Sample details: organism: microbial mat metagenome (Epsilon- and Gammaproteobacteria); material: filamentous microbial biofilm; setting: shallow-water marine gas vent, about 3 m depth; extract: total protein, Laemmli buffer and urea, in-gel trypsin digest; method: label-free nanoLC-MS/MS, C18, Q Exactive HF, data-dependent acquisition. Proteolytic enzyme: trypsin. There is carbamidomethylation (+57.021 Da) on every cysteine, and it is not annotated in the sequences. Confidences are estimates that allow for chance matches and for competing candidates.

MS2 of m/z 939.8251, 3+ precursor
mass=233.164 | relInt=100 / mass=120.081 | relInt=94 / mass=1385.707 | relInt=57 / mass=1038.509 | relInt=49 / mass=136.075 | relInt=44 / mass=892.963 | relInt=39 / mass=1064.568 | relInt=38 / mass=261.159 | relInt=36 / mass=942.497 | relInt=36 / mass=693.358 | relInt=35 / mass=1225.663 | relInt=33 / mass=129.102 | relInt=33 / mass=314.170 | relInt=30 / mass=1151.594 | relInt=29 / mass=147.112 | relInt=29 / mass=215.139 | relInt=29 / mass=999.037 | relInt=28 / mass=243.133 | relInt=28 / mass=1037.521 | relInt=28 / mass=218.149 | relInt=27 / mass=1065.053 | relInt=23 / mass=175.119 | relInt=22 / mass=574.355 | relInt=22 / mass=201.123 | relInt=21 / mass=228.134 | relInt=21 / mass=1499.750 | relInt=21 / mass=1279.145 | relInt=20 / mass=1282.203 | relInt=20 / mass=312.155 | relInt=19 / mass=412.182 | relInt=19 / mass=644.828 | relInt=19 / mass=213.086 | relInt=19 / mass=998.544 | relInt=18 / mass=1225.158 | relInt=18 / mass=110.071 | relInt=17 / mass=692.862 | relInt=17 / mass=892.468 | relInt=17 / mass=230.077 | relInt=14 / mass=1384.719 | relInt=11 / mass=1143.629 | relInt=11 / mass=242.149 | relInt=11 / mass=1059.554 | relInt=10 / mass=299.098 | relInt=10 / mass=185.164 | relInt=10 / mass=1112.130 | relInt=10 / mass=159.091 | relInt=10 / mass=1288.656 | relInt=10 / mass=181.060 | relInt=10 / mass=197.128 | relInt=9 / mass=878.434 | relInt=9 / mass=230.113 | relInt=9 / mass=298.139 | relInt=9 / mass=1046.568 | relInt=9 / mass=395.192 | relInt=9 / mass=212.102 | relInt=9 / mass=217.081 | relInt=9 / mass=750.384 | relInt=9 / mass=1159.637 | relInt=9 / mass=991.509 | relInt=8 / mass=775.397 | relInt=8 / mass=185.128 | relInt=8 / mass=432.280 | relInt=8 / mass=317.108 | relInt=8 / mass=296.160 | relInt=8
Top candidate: FLNDSLMLVTALNPHIGYEN[Deamidated]AATIAK
Probability correct: 0.95
Calculated mass: 2816.4419 Da; Precursor error: +4.1 ppm; Bonds covered: 15 of 25; Neutral mass: 2816.453 Da; Residues whose order the peaks leave open: F1-L2, N3-L6, T10-L12, G17-E19, T23-I24
Marked peaks:
mass=233.164 | relInt=100 | ann=a2 / mass=120.081 | relInt=94 | ann=imm(F) / mass=1385.707 | relInt=57 | ann=y13 / mass=1038.509 | relInt=49 | ann=y10 / mass=136.075 | relInt=44 | ann=imm(Y) / mass=892.963 | relInt=39 | ann=y17 2+ / mass=1064.568 | relInt=38 | ann=y20 2+ / mass=261.159 | relInt=36 | ann=b2 / mass=942.497 | relInt=36 | ann=y18 2+ / mass=693.358 | relInt=35 | ann=y13 2+ / mass=1225.663 | relInt=33 | ann=? / mass=129.102 | relInt=33 | ann=y1-H2O / mass=314.170 | relInt=30 | ann=? / mass=1151.594 | relInt=29 | ann=y11 / mass=147.112 | relInt=29 | ann=y1 / mass=215.139 | relInt=29 | ann=TI internal / mass=999.037 | relInt=28 | ann=y19 2+ / mass=243.133 | relInt=28 | ann=? / mass=1037.521 | relInt=28 | ann=? / mass=218.149 | relInt=27 | ann=y2 / mass=1065.053 | relInt=23 | ann=b19 2+ / mass=175.119 | relInt=22 | ann=? / mass=574.355 | relInt=22 | ann=y6 / mass=201.123 | relInt=21 | ann=y2-NH3 / mass=228.134 | relInt=21 | ann=LN internal / mass=1499.750 | relInt=21 | ann=y14 / mass=1279.145 | relInt=20 | ann=y24 2+ / mass=1282.203 | relInt=20 | ann=? / mass=312.155 | relInt=19 | ann=? / mass=412.182 | relInt=19 | ann=? / mass=644.828 | relInt=19 | ann=y12 2+ / mass=213.086 | relInt=19 | ann=? / mass=998.544 | relInt=18 | ann=? / mass=1225.158 | relInt=18 | ann=? / mass=110.071 | relInt=17 | ann=imm(H) / mass=692.862 | relInt=17 | ann=? / mass=892.468 | relInt=17 | ann=? / mass=230.077 | relInt=14 | ann=ND internal / mass=1384.719 | relInt=11 | ann=? / mass=1143.629 | relInt=11 | ann=? / mass=242.149 | relInt=11 | ann=? / mass=1059.554 | relInt=10 | ann=? / mass=299.098 | relInt=10 | ann=NDS-H2O internal / mass=185.164 | relInt=10 | ann=? / mass=1112.130 | relInt=10 | ann=? / mass=159.091 | relInt=10 | ann=? / mass=1288.656 | relInt=10 | ann=y12 / mass=181.060 | relInt=10 | ann=? / mass=197.128 | relInt=9 | ann=TI-H2O internal / mass=878.434 | relInt=9 | ann=? / mass=230.113 | relInt=9 | ann=? / mass=298.139 | relInt=9 | ann=? / mass=1046.568 | relInt=9 | ann=? / mass=395.192 | relInt=9 | ann=? / mass=212.102 | relInt=9 | ann=NP internal / mass=217.081 | relInt=9 | ann=? / mass=750.384 | relInt=9 | ann=y14 2+ / mass=1159.637 | relInt=9 | ann=? / mass=991.509 | relInt=8 | ann=b18-H2O 2+ / mass=775.397 | relInt=8 | ann=? / mass=185.128 | relInt=8 | ann=AL internal / mass=432.280 | relInt=8 | ann=y4 / mass=317.108 | relInt=8 | ann=NDS internal / mass=296.160 | relInt=8 | ann=?